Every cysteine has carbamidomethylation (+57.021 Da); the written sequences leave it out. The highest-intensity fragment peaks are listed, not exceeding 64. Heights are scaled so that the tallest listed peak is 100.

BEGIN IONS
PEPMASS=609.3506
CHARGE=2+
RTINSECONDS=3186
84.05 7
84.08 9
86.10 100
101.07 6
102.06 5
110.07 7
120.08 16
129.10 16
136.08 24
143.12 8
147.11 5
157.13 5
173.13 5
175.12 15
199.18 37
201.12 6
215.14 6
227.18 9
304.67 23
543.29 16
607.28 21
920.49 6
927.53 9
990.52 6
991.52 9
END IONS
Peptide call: LIASLIPM(ox)TSR (probable)
Modifications: oxidation on M8; Formula: C53H96N14O16S; Calculated monoisotopic mass: 1216.6849 Da; Error: +1.4 ppm; Share of listed intensity explained: 62%; Source protein: Transmembrane channel-like protein 5 (TMC5, Q6UXY8); Protein's organism: Homo sapiens; Observed mass: 1216.687 Da; Stretches of unproven order: S4-I6, P7-S10
Assignments: 86.10 [immonium L/I], 173.13 [int(SL-CO)], 175.12 [y_1+], 199.18 [a_2+], 201.12 [int(SL)], 227.18 [b_2+], 543.29 [y_5-CH4SO+], 607.28 [y_5+], 920.49 [y_8+], 927.53 [y_9-CH4SO+], 991.52 [y_9+]

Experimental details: The sample was obtained from Homo sapiens. Proteins were digested with trypsin. How were the spectra acquired? On Q Exactive HF, using HCD.